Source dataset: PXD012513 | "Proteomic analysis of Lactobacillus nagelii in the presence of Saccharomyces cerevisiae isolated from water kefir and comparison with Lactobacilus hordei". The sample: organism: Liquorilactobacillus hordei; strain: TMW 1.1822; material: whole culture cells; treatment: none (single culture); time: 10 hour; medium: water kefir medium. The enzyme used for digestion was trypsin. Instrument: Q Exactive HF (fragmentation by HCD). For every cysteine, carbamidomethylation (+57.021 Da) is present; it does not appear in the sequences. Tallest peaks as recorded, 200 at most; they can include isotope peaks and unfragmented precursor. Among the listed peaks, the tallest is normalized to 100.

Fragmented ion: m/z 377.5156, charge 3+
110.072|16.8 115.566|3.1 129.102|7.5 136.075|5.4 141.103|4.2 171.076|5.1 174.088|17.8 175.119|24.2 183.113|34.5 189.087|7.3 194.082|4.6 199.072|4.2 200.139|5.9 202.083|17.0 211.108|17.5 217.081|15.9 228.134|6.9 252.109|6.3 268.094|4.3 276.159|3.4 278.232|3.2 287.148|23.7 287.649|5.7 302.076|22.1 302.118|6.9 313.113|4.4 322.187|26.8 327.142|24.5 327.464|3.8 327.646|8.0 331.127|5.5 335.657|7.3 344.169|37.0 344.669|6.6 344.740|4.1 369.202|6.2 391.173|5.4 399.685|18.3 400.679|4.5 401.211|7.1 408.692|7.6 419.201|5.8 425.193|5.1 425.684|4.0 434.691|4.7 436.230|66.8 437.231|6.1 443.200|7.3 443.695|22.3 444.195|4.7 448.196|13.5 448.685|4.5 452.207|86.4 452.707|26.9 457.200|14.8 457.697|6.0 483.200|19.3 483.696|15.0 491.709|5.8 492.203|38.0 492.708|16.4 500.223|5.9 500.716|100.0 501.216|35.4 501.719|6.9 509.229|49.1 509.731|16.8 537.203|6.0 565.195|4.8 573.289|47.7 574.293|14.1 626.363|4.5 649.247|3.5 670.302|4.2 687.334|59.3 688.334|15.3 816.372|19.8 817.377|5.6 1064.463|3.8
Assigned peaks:
175.119 y1 +R
322.187 y2 +F
436.230 y3 +N
573.289 y4 +H
287.148 y4++
687.334 y5 +N
344.169 y5++
816.372 y6 +E
408.692 y6++
452.207 y7++ +S
509.229 y8++ +N
228.134 b2 +LN
419.201 y3-NH3
670.302 y5-NH3
335.657 y5-NH3++
399.685 y6-H2O++
443.200 y7-H2O++
443.695 y7-NH3++
500.223 y8-H2O++
500.716 y8-NH3++
211.108 b2-NH3
200.139 a2
174.088 int. NS-CO
189.087 int. SE-CO
199.072 int. SE-H2O
202.083 int. NS
217.081 int. SE
252.109 int. NH
313.113 int. NSE-H2O
331.127 int. NSE
110.072 Imm-H
287.649 y4++ M+1
344.669 y5++ M+1
437.231 y3 M+1
444.195 y7-NH3++ M+1
452.707 y7++ M+1
501.216 y8-NH3++ M+1
501.719 y8-NH3++ M+2
509.731 y8++ M+1
574.293 y4 M+1
688.334 y5 M+1
817.377 y6 M+1
Top hit: LNSENHNFR
ID confidence: very high, 99%
Mods: none; Formula: C47H71N17O16; Monoisotopic mass: 1129.5265 Da; Precursor mass error: -1.3 ppm; Protein: Probable phosphoketolase (BSQ49_05445, A0A3Q8CC37); Observed mass: 1129.525 Da; Residues whose order the peaks leave open: none